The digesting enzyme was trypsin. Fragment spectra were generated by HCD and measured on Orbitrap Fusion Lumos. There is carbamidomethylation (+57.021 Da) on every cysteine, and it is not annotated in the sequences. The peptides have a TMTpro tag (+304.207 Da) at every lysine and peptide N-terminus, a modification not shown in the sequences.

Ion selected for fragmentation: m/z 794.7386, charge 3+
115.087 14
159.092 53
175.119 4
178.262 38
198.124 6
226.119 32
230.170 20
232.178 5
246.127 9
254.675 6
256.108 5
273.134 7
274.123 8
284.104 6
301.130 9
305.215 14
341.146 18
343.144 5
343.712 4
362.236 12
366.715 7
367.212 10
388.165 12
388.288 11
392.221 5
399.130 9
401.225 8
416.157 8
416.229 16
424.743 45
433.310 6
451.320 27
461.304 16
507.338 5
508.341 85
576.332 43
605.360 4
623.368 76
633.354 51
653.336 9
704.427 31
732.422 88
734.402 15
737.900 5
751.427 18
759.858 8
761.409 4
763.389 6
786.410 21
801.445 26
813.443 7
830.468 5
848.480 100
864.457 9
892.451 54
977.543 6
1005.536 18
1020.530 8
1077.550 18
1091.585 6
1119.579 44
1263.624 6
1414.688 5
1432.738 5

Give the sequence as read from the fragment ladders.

Converting the precursor at m/z 794.7386 (3+) to neutral mass gives 2381.194 Da.

We read the y series from the C-terminus, starting from water plus a proton (19.018):
y1 451.320: +432.302 = K(+304.21)
y2 508.341: +57.021 = G
y3 623.368: +115.027 = D
y4 751.427: +128.059 = Q
y5 848.480: +97.053 = P
y7 1020.530: +172.050 = a gap consistent with D + G
y8 1077.550: +57.020 = G
y9 1263.624: +186.074 = W
MH+ - last y ion: 1118.58 = a gap, not read here

Beginning at a proton (1.007), read the b ions from the N-terminus:
b1 362.236: +361.229 = G with the terminal +304.21
b2 461.304: +99.068 = V
b3 576.332: +115.028 = D
b4 633.354: +57.022 = G
b5 732.422: +99.068 = V
b6 892.451: +160.029 = C(+57.02)
b7 1005.536: +113.085 = L/I
b8 1119.579: +114.043 = N

That gives GVDGVCLNWG[172.050 Da]PQDGK; these steps do not settle the rest. L is written for L/I.

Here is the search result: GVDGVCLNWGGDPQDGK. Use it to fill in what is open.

The gap of 172.050 is GD, calculated 172.048.
Total: 2381.193 Da calculated, 2381.194 Da from the precursor.

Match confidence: confident
Ion assignments:
imm. W	159.092
PQ-CO internal	198.124
PQ internal	226.119
CL-CO internal	246.127
y(2)^2	254.675
NW-CO internal	273.134
CL internal	274.123
NW internal	301.130
intact tag	305.215
DPQ internal	341.146
b(1)	362.236
y(4)-H2O^2	367.212
CLN internal	388.165
WGGD internal	416.157
y(5)-NH3^2	416.229
y(5)^2	424.743
a(2)	433.310
y(1)	451.320
b(2)	461.304
y(2)	508.341
b(3)	576.332
y(3)-H2O	605.360
y(3)	623.368
b(4)	633.354
a(5)	704.427
b(5)	732.422
y(4)-NH3	734.402
y(4)	751.427
y(5)-H2O	830.468
y(5)	848.480
a(6)	864.457
b(6)	892.451
a(7)	977.543
b(7)	1005.536
y(7)	1020.530
y(8)	1077.550
a(8)	1091.585
b(8)	1119.579
y(9)	1263.624